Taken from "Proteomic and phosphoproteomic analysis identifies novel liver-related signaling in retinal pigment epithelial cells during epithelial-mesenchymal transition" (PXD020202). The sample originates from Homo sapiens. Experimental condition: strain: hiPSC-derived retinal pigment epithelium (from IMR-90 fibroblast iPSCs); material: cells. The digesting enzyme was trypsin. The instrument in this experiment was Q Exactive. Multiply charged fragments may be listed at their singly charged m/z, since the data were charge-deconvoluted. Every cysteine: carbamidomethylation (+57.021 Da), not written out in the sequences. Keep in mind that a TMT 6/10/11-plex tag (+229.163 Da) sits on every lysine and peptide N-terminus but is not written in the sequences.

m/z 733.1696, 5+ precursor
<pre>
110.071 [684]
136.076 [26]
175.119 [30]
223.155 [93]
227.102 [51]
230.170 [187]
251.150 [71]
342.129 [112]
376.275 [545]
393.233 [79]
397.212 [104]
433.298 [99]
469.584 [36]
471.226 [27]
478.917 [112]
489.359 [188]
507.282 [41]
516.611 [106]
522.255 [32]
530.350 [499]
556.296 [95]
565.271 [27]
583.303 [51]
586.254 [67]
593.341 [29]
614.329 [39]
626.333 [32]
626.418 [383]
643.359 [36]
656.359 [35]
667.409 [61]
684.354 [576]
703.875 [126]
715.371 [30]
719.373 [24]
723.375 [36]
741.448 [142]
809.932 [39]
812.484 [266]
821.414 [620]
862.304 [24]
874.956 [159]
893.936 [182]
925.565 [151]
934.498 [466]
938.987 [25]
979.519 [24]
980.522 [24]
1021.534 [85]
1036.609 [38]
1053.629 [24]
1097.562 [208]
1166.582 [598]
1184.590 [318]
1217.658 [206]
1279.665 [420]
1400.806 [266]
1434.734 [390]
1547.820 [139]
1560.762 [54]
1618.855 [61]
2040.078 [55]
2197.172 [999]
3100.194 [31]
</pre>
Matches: {"YYQHLYSIHLAEQPEDCTMQLADHIK": "confident"}
Monoisotopic mass: 3660.8111 Da
Precursor error: +0.1 ppm
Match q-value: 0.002
From protein: Dynactin subunit 1 (DCTN1, Q14203)
Location: 726-751
Neutral mass: 3660.812 Da
Order taken from the database: I8-H9, P14-E15, T18-M19
Identified fragments: 110.071 -> imm. H, 136.076 -> imm. Y, 223.155 -> internal HL-CO, 227.102 -> internal PE, 230.170 -> whole tag, 251.150 -> internal HL, 342.129 -> internal PED, 376.275 -> y(1)+, 393.233 -> b(1)+, 478.917 -> b(9)+++, 489.359 -> y(2)+, 516.611 -> b(10)+++, 556.296 -> b(2)+, 583.303 -> b(12)+++, 626.418 -> y(3)+, 643.359 -> y(9)++, 656.359 -> a(3)+, 684.354 -> b(3)+, 723.375 -> y(10)++, 741.448 -> y(4)+, 809.932 -> b(11)++, 812.484 -> y(5)+, 821.414 -> b(4)+, 893.936 -> y(13)++, 925.565 -> y(6)+, 934.498 -> b(5)+, 1053.629 -> y(7)+, 1097.562 -> b(6)+, 1166.582 -> b(7)-H2O+, 1184.590 -> b(7)+, 1279.665 -> b(8)-H2O+, 1434.734 -> b(9)+, 1547.820 -> b(10)+, 1560.762 -> y(11)+, 1618.855 -> b(11)+